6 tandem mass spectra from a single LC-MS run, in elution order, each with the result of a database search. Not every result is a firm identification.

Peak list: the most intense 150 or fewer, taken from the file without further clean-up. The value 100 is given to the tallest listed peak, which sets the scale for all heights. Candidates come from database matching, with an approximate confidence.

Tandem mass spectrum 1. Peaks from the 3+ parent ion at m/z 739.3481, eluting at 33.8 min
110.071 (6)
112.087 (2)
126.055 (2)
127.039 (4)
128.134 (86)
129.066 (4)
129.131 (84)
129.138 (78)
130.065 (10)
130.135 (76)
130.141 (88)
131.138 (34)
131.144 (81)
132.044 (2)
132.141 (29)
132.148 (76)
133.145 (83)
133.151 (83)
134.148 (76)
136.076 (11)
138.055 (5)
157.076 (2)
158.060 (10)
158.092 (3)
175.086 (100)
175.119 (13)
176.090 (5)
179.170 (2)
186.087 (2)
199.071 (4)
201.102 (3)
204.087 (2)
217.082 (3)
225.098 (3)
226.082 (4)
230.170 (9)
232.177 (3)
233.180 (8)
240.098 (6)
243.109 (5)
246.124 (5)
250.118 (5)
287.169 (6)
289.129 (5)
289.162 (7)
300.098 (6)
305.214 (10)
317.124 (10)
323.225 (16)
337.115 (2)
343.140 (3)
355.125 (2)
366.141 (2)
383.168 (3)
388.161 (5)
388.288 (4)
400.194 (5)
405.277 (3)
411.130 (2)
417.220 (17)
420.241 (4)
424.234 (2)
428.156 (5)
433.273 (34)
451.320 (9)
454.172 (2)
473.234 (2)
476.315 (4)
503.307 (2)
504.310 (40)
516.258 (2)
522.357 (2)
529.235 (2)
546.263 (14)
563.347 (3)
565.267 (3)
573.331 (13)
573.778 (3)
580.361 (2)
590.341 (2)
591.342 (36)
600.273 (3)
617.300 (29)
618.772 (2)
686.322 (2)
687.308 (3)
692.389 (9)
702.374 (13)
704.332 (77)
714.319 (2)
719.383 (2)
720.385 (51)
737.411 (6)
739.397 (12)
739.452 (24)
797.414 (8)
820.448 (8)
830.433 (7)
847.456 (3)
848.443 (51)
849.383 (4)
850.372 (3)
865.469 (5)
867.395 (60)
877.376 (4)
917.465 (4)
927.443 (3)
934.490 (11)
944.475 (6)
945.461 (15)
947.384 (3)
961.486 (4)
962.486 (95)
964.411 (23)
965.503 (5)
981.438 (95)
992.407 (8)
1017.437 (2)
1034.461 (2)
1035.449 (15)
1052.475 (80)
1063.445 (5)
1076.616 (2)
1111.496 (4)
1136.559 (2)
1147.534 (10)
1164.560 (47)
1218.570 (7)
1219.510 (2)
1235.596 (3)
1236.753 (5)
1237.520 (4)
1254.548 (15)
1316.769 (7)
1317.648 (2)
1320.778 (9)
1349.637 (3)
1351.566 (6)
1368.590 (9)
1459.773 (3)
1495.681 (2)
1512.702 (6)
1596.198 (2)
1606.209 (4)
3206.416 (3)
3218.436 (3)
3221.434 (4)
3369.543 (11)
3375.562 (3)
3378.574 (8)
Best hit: (tmtpro)-QASEQNW(ox)ANYSAEQNR (probable, 90%)
Modifications: a TMTpro tag on the N-terminus and oxidation on W7
Molecular formula: C86[13C]7H139N27[15N]2O34
Calculated monoisotopic mass: 2215.0215 Da
Precursor neutral mass: 2215.022 Da
Residues the ladder does not order: none
Annotation:
175.119	y1+
289.162	y2+
417.220	y3+
546.263	y4+
617.300	y5+
704.332	y6+
867.395	y7+
981.438	y8+
1052.475	y9+
1254.548	y10+
1368.590	y11+
433.273	b1+
504.310	b2+
591.342	b3+
720.385	b4+
848.443	b5+
962.486	b6+
1164.560	b7+
1235.596	b8+
1349.637	b9+
1512.702	b10+
158.092	y1-NH3+
400.194	y3-NH3+
529.235	y4-NH3+
600.273	y5-NH3+
686.322	y6-H2O+
687.308	y6-NH3+
849.383	y7-H2O+
850.372	y7-NH3+
964.411	y8-NH3+
1034.461	y9-H2O+
1035.449	y9-NH3+
1237.520	y10-NH3+
618.772	y10-H2O++
1351.566	y11-NH3+
573.331	b3-H2O+
702.374	b4-H2O+
830.433	b5-H2O+
944.475	b6-H2O+
945.461	b6-NH3+
1147.534	b7-NH3+
1218.570	b8-NH3+
1495.681	b10-NH3+
405.277	a1+
476.315	a2+
563.347	a3+
692.389	a4+
820.448	a5+
934.490	a6+
1136.559	a7+
186.087	AN internal
199.071	SE-H2O internal
217.082	SE internal
243.109	QN internal
289.129	NW(ox)-CO internal
317.124	NW(ox) internal
388.161	NW(ox)A internal
112.087	immonium R-NH3
136.076	immonium Y
305.214	whole tag
128.134	reporter ion
129.131	reporter ion
129.138	reporter ion
130.135	reporter ion
130.141	reporter ion
131.138	reporter ion
131.144	reporter ion
132.141	reporter ion
132.148	reporter ion
133.145	reporter ion
133.151	reporter ion
134.148	reporter ion

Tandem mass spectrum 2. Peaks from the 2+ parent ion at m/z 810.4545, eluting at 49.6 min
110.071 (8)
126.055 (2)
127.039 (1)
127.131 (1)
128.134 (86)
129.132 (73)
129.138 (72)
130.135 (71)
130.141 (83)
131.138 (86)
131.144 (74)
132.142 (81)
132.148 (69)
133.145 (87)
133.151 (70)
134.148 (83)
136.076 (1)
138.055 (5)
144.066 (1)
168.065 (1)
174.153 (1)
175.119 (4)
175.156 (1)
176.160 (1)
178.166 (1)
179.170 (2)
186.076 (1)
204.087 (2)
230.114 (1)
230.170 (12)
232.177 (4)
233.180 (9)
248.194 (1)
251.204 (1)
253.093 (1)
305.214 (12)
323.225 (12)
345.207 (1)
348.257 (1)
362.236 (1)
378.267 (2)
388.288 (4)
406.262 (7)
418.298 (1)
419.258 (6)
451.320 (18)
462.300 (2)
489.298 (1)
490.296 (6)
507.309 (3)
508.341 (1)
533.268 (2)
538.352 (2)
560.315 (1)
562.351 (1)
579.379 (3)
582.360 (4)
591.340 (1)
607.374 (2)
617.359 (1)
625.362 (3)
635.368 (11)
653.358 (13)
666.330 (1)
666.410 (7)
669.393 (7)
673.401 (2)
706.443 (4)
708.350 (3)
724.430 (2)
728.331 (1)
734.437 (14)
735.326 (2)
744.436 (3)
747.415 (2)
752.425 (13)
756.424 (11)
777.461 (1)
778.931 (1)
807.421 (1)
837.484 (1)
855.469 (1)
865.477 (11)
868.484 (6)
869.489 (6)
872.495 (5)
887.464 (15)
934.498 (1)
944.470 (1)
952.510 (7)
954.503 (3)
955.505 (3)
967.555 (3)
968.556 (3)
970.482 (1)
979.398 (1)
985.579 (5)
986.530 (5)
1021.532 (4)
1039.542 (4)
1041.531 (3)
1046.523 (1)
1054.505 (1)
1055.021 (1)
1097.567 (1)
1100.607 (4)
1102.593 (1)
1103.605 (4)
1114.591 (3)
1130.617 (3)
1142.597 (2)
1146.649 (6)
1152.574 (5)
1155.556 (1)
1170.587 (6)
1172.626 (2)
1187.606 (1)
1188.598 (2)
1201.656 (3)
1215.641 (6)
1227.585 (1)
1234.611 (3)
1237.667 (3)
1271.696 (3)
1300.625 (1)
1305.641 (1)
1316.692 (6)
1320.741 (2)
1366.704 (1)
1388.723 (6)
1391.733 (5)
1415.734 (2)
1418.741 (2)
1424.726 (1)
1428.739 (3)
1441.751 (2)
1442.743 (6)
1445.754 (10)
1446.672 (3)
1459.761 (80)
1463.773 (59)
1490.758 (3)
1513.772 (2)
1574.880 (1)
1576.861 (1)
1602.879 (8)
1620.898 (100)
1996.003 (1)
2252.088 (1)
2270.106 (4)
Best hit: (tmtpro)-NAYVW(ox)SQK(tmtpro) (uncertain, 40%)
Precursor neutral mass: 1618.894 Da
Annotation:
451.320	y1+
579.379	y2+
666.410	y3+
868.484	y4+
967.555	y5+
1130.617	y6+
1201.656	y7+
419.258	b1+
490.296	b2+
653.358	b3+
752.425	b4+
954.503	b5+
1041.531	b6+
562.351	y2-NH3+
1152.574	b7-NH3+
462.300	a2+
625.362	a3+
724.430	a4+
136.076	immonium Y
305.214	whole tag
127.131	reporter ion
128.134	reporter ion
129.132	reporter ion
129.138	reporter ion
130.135	reporter ion
130.141	reporter ion
131.138	reporter ion
131.144	reporter ion
132.142	reporter ion
132.148	reporter ion
133.145	reporter ion
133.151	reporter ion
134.148	reporter ion
869.489	y4+ isotope
955.505	b5+ isotope
968.556	y5+ isotope

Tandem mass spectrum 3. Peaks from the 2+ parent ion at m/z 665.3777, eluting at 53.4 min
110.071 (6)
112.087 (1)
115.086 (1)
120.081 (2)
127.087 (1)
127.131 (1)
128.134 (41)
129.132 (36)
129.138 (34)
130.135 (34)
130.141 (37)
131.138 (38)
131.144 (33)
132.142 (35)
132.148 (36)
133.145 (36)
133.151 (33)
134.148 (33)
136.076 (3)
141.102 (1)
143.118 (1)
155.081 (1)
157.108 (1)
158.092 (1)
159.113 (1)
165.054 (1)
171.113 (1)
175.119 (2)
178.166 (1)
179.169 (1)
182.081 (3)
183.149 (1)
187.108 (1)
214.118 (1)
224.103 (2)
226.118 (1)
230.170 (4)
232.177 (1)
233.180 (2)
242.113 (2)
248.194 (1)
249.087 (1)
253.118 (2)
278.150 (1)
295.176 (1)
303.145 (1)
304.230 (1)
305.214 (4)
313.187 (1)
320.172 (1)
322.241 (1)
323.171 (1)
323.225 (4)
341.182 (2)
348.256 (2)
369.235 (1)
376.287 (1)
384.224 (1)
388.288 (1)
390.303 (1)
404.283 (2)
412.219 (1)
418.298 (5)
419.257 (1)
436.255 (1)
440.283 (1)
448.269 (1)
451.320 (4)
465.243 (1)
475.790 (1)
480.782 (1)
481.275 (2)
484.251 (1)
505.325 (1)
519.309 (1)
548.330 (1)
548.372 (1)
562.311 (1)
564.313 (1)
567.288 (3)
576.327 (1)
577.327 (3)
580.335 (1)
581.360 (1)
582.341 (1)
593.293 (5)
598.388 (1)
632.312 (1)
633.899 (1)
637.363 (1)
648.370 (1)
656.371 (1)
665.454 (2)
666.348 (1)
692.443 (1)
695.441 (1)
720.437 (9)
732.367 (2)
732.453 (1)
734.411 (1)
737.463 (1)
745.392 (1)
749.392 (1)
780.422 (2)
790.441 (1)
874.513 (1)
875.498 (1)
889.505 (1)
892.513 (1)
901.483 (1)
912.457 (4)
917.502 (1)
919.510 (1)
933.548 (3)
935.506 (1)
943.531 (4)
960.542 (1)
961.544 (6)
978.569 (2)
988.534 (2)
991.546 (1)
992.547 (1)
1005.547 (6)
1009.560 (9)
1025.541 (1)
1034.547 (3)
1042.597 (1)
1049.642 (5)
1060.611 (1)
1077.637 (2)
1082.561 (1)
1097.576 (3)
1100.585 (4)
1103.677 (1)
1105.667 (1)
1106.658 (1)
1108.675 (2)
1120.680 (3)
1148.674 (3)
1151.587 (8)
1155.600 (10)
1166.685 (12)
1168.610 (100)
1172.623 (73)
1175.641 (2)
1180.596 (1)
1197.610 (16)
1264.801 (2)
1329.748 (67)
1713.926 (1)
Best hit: (tmtpro)-LYRPGSVAY (probable, 85%)
Modifications: a TMTpro tag on the N-terminus
Molecular formula: C56[13C]7H97N13[15N]2O16
Calculated monoisotopic mass: 1328.7413 Da
Precursor neutral mass: 1328.741 Da
Peptide ends: one end was not made by the enzyme
Residues the ladder does not order: P4-S6
Annotation:
182.081	y1+
253.118	y2+
593.293	y6+
749.392	y7+
912.457	y8+
418.298	b1+
581.360	b2+
737.463	b3+
978.569	b6+
1077.637	b7+
1148.674	b8+
732.367	y7-NH3+
720.437	b3-NH3+
874.513	b5-NH3+
961.544	b6-NH3+
480.782	b6-H2O++
481.275	b6-NH3++
1060.611	b7-NH3+
390.303	a1+
1049.642	a7+
1120.680	a8+
656.371	precursor-H2O++
1329.748	precursor+
112.087	immonium R-NH3
136.076	immonium Y
305.214	whole tag
127.131	reporter ion
128.134	reporter ion
129.132	reporter ion
129.138	reporter ion
130.135	reporter ion
130.141	reporter ion
131.138	reporter ion
131.144	reporter ion
132.142	reporter ion
132.148	reporter ion
133.145	reporter ion
133.151	reporter ion
134.148	reporter ion

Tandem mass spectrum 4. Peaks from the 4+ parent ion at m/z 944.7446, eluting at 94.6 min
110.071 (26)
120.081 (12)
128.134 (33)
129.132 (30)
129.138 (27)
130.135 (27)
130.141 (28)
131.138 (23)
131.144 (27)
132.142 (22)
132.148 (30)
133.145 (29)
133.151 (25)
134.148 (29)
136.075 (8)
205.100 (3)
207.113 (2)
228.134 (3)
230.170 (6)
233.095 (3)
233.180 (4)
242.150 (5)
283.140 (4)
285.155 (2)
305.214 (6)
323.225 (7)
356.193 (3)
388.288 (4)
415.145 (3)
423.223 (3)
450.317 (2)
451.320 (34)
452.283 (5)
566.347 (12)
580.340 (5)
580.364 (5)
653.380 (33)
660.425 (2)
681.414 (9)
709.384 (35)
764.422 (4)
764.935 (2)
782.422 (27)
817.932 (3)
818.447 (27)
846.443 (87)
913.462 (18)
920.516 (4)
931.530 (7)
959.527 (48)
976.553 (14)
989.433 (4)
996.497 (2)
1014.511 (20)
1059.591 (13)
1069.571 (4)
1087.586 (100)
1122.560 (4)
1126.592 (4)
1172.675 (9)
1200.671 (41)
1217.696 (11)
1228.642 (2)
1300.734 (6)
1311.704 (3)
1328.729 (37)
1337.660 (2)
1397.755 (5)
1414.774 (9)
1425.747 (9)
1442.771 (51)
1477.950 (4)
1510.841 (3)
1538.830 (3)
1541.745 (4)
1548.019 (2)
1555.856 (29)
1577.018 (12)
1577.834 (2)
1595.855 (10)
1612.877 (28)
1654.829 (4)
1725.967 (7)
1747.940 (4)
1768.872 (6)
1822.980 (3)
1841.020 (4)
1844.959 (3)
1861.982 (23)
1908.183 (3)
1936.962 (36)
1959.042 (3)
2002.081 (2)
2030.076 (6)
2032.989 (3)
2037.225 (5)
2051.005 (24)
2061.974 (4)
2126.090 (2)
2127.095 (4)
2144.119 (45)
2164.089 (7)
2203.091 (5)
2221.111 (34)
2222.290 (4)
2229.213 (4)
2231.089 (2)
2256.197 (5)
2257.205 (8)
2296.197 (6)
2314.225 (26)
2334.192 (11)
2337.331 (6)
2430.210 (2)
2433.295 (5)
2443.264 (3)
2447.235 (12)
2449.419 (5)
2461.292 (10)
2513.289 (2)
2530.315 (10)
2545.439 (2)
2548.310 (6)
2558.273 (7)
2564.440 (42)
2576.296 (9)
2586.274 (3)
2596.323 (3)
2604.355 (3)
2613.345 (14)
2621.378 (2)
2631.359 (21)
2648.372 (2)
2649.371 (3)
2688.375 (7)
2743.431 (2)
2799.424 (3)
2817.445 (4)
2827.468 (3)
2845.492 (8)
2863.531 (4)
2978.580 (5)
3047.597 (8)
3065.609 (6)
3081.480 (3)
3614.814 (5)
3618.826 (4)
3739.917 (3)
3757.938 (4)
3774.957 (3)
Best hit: no confident match
Precursor neutral mass: 3774.949 Da

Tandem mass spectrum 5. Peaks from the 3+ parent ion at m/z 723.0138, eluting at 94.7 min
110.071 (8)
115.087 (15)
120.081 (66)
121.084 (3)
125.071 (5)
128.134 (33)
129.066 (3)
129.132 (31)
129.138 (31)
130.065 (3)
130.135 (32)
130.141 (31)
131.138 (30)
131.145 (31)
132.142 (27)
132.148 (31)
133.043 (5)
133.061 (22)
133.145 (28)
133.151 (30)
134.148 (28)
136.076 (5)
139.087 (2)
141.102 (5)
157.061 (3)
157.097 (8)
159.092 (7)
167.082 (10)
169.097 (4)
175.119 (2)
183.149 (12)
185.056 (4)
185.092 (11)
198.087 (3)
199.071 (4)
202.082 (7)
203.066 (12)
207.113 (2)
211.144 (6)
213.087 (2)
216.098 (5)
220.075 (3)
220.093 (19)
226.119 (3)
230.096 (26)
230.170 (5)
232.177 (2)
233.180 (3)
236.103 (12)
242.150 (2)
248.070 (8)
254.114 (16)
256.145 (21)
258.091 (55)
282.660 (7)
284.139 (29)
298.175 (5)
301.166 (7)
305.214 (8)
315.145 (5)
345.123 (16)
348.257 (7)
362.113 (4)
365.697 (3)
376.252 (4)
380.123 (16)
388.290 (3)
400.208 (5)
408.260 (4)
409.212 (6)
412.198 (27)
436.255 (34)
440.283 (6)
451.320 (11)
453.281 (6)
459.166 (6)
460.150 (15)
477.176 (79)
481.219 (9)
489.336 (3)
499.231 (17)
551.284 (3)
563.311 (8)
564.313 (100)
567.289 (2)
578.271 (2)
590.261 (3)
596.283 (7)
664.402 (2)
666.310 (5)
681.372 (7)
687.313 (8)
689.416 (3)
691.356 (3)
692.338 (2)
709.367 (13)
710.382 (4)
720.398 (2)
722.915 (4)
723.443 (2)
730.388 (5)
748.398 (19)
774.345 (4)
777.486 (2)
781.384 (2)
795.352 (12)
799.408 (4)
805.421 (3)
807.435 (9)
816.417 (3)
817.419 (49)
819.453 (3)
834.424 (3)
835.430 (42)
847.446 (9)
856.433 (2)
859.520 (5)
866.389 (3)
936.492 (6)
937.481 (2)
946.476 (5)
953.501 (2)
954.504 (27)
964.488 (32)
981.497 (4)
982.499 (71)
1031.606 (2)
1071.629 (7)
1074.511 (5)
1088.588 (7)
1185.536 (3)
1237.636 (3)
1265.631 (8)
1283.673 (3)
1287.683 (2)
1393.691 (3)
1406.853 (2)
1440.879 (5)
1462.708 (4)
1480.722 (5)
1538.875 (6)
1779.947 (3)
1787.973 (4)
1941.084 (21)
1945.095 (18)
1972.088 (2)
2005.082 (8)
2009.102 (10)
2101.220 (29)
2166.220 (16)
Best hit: (tmtpro)-MQPSSFPWQSPLPC(cam)SN (secure, 99%)
Modifications: a TMTpro tag on the N-terminus and carbamidomethylation on C14
Molecular formula: C90[13C]7H144N22[15N]2O28S2
Calculated monoisotopic mass: 2166.0199 Da
Precursor neutral mass: 2166.020 Da
Peptide ends: one end was not made by the enzyme
Residues the ladder does not order: P3-S4, P7-W8, S15-N16
Annotation:
220.093	y2+
380.123	y3+
477.176	y4+
590.261	y5+
687.313	y6+
774.345	y7+
1185.536	y10+
436.255	b1+
564.313	b2+
748.398	b4+
835.430	b5+
982.499	b6+
1265.631	b8+
1393.691	b9+
1480.722	b10+
202.082	y2-H2O+
203.066	y2-NH3+
362.113	y3-H2O+
459.166	y4-H2O+
460.150	y4-NH3+
730.388	b4-H2O+
817.419	b5-H2O+
964.488	b6-H2O+
1462.708	b10-H2O+
408.260	a1+
807.435	a5+
954.504	a6+
1237.636	a8+
157.097	PS-CO internal
167.082	PS-H2O internal
183.149	PL-CO internal
185.092	PS internal
198.087	QS-H2O internal
211.144	PL internal
216.098	QS internal
220.075	C(cam)S-CO internal
226.119	QP internal
230.096	PC(cam)-CO internal
248.070	C(cam)S internal
256.145	PW-CO internal
258.091	PC(cam) internal
284.139	PW internal
298.175	SPL internal
315.145	WQ internal
345.123	PC(cam)S internal
412.198	PWQ internal
499.231	PWQS internal
596.283	PWQSP internal
709.367	PWQSPL internal
120.081	immonium F
133.043	immonium C(cam)
159.092	immonium W
305.214	whole tag
128.134	reporter ion
129.132	reporter ion
129.138	reporter ion
130.135	reporter ion
130.141	reporter ion
131.138	reporter ion
131.145	reporter ion
132.142	reporter ion
132.148	reporter ion
133.145	reporter ion
133.151	reporter ion
134.148	reporter ion
121.084	immonium F isotope

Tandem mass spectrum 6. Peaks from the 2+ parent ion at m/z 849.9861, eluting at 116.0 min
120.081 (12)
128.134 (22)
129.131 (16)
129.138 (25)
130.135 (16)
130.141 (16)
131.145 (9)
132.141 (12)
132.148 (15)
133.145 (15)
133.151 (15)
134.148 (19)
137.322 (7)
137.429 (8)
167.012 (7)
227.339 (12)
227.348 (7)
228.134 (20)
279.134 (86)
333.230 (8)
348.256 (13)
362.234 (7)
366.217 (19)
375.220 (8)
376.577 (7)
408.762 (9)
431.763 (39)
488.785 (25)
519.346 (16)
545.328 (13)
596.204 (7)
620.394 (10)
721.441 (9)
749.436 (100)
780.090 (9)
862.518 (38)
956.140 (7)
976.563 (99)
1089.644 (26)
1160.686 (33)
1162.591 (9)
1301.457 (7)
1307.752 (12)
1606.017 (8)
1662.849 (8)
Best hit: (tmtpro)-TLTEINIAFLPY (secure, 99%)
Modifications: a TMTpro tag on the N-terminus
Molecular formula: C75[13C]7H128N14[15N]2O22
Calculated monoisotopic mass: 1697.9565 Da
Precursor neutral mass: 1697.958 Da
Peptide ends: one end was not made by the enzyme
Residues the ladder does not order: T1-L2, P11-Y12
Annotation:
279.134	y2+
519.346	b2+
620.394	b3+
749.436	b4+
862.518	b5+
976.563	b6+
1089.644	b7+
1160.686	b8+
1307.752	b9+
721.441	a4+
228.134	IN internal
120.081	immonium F
128.134	reporter ion
129.131	reporter ion
129.138	reporter ion
130.135	reporter ion
130.141	reporter ion
131.145	reporter ion
132.141	reporter ion
132.148	reporter ion
133.145	reporter ion
133.151	reporter ion
134.148	reporter ion

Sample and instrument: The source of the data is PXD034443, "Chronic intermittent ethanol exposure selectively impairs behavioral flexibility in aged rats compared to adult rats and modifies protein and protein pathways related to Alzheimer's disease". The analysed material came from Rattus norvegicus. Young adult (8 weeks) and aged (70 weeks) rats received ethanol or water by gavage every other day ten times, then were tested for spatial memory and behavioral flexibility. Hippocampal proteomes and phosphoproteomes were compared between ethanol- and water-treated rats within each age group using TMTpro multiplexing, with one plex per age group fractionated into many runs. Sample conditions: material: hippocampus; time: aged (70 weeks old at start); tmt mix: ethanol gavage and water gavage rats; fraction: 11. Proteolytic enzyme: trypsin. Instrument of acquisition: Q Exactive HF.